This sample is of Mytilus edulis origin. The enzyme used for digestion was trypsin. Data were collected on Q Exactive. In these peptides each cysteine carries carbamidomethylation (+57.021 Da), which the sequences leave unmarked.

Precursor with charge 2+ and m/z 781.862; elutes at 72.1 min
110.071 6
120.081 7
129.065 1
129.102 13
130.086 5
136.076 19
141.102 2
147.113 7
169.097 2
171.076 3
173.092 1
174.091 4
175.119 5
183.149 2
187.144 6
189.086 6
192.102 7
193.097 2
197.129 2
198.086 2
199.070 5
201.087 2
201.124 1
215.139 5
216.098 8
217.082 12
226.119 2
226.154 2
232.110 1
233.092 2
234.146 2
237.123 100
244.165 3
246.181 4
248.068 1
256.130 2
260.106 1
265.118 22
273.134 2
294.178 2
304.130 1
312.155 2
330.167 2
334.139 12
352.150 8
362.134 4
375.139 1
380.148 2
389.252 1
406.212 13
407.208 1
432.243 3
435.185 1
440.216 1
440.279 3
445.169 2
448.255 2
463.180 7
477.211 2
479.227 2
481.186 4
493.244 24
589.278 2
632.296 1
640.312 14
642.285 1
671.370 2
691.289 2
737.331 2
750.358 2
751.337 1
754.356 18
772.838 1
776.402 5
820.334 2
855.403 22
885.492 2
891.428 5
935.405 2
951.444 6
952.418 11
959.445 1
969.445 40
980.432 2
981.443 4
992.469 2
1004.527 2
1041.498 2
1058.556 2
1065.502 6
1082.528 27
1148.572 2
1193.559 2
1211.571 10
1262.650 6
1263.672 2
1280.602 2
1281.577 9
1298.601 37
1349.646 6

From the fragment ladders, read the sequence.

The precursor at m/z 781.862, charge 2+, has a neutral mass of 1561.709 Da.

y ions: C-terminus first, starting mass water plus a proton (19.018):
y1 147.113: +128.095 = K
y2 246.181: +99.068 = V
y3 406.212: +160.031 = C(+57.02)
y4 493.244: +87.032 = S
y5 640.312: +147.068 = F
y6 754.356: +114.044 = N
y7 855.403: +101.047 = T
y8 969.445: +114.042 = N
y9 1082.528: +113.083 = L/I
y10 1211.571: +129.043 = E
y11 1298.601: +87.030 = S
MH+ - last y ion: 264.12 = maybe T + Y; order not shown

b series, N-terminal residue first, counted from a proton (1.007):
b2 265.118: +264.111 = maybe T + Y; order not shown
b3 352.150: +87.032 = S

What the steps support is [264.111]SELNTNFSCVK; they leave the rest open. Each L may be isoleucine.

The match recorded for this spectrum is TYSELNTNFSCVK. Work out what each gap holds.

264.111: TY, 264.111 by calculation
Calculated mass 1561.708 Da; observed 1561.709 Da.

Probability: 99%
Fragment matches:
ion	m/z
y1	147.113
y2	246.181
y3	406.212
y4	493.244
y5	640.312
y6	754.356
y7	855.403
y8	969.445
y9	1082.528
y10	1211.571
y11	1298.601
b2	265.118
b3	352.150
y1-H2O	129.102
y1-NH3	130.086
y6-NH3	737.331
y8-NH3	952.418
y9-NH3	1065.502
y10-H2O	1193.559
y11-H2O	1280.602
y11-NH3	1281.577
b3-H2O	334.139
b4-H2O	463.180
b6-NH3	691.289
a2	237.123
internal-SE-CO	189.086
internal-NT-H2O	198.086
internal-SE-H2O	199.070
internal-NT	216.098
internal-SE	217.082
internal-CV-CO	232.110
internal-SC	248.068
internal-CV	260.106
internal-SEL-H2O	312.155
internal-SEL	330.167
internal-NTNF	477.211
imm F	120.081
imm Y	136.076